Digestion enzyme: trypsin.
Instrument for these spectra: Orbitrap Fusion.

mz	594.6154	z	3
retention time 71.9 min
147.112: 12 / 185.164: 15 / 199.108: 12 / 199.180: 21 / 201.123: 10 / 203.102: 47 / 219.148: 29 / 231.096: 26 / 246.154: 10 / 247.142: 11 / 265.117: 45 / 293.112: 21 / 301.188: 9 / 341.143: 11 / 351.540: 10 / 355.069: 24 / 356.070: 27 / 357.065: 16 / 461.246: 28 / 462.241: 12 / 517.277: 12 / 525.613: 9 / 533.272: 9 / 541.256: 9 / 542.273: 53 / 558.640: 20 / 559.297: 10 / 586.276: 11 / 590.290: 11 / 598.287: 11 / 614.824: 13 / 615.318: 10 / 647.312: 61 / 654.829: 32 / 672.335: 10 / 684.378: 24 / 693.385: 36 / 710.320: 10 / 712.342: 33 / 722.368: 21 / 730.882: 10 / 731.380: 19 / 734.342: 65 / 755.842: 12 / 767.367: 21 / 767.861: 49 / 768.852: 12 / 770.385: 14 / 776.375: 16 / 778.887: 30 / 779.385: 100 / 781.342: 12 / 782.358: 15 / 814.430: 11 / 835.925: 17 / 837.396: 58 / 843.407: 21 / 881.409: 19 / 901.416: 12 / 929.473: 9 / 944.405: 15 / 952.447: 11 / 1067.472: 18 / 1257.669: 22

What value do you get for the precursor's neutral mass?
From (m/z − 1.00728) × 3 we get 1780.824 Da.

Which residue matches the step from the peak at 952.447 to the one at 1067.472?
The spacing of 115.025 matches aspartate (D), whose residue mass is 115.027.

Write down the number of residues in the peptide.
It has 16 residues.

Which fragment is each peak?
203.102 = a2, 231.096 = b2, 246.154 = y2, 341.143 = b3-H2O, 461.246 = y4, 590.290 = y5, 598.287 = y11^2, 647.312 = y6, 654.829 = y12^2, 712.342 = y13^2, 734.342 = y7, 767.367 = y14-H2O^2, 767.861 = y14-NH3^2, 776.375 = y14^2, 881.409 = y8, 901.416 = b8, 952.447 = y9, 1067.472 = y10

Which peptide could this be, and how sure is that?
  TEQN(deam)LKDAFSGESQAR 99%

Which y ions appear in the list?
y2, y4, y5, y6, y7, y8, y9, y10, y11, y12, y13 and y14.